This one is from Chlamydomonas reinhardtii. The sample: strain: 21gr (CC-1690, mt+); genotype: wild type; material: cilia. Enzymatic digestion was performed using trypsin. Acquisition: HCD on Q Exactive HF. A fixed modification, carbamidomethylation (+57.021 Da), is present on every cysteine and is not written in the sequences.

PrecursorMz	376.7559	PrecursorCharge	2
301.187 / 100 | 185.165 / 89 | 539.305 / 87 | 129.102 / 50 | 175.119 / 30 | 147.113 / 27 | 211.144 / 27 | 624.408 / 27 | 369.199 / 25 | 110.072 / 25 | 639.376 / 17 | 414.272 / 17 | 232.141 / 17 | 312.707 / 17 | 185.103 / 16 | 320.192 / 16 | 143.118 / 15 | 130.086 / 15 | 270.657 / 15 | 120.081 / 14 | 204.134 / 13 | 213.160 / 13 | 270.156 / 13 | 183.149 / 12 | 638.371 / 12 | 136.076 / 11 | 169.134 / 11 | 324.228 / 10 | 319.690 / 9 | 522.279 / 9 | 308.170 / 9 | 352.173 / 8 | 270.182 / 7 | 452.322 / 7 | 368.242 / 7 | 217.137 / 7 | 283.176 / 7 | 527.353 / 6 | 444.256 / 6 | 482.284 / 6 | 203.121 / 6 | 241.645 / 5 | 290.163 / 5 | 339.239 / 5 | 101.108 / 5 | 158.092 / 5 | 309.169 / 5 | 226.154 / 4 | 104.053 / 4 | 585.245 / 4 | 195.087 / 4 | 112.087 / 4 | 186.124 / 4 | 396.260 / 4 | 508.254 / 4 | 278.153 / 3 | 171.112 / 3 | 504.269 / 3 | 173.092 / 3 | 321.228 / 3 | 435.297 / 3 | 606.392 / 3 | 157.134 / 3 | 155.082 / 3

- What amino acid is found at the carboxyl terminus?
  Lysine, symbol K.

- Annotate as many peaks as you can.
  101.108 -> a1, 129.102 -> y1-H2O, 130.086 -> y1-NH3, 147.113 -> y1, 186.124 -> y2-H2O, 204.134 -> y2, 226.154 -> b2, 283.176 -> y3-H2O, 301.187 -> y3, 312.707 -> y6++, 321.228 -> b3-H2O, 324.228 -> int. PLL, 339.239 -> b3, 368.242 -> parent-NH3++, 396.260 -> y4-H2O, 414.272 -> y4, 435.297 -> b4-NH3, 452.322 -> b4, 527.353 -> y5, 606.392 -> b6, 624.408 -> y6

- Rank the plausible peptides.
  KPLLPGK
Estimated probability: 99%

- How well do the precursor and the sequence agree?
  We calculate m/z 376.7551, so the error is +2.2 ppm.

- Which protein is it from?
  Mitogen-activated protein kinase (CrMPK1, C0SPI7), residues 249 to 255 (other genes whose proteins hold it: 2).

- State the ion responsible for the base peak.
  The m/z 301.187 peak is y3, meaning the last 3 residues (PGK), charge 1+.

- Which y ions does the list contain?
  y1, y2, y3, y4, y5 and y6.